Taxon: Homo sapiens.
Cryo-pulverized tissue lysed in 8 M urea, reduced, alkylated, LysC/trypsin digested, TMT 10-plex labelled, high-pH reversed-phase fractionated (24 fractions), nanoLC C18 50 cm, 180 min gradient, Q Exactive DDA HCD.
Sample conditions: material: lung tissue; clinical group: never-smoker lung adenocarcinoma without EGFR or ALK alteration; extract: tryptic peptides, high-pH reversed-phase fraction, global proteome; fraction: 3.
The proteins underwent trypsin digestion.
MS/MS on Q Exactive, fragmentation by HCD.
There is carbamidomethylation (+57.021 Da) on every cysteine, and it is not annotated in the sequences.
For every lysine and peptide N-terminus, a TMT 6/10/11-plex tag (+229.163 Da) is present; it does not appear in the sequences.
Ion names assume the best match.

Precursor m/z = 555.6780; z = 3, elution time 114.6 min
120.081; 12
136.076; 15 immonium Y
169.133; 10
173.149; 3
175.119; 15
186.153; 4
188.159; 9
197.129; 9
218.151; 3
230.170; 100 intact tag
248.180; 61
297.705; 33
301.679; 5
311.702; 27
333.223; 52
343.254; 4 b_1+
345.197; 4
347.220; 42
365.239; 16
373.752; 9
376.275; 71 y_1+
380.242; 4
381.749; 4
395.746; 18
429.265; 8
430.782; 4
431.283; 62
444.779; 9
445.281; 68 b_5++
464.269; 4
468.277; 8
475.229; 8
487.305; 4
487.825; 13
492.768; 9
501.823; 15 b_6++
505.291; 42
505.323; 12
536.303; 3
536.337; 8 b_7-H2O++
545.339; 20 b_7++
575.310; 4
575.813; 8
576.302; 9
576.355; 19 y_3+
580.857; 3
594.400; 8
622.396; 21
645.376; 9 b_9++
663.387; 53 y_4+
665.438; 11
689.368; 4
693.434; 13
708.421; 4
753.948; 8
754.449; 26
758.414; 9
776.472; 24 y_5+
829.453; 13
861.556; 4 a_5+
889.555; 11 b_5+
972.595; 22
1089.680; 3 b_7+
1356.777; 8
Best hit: LNYLRISEAK, probability 50% or LNYLRISAEK, probability 20%
These differ by one swap of neighbours.
Measured neutral mass: 1664.012 Da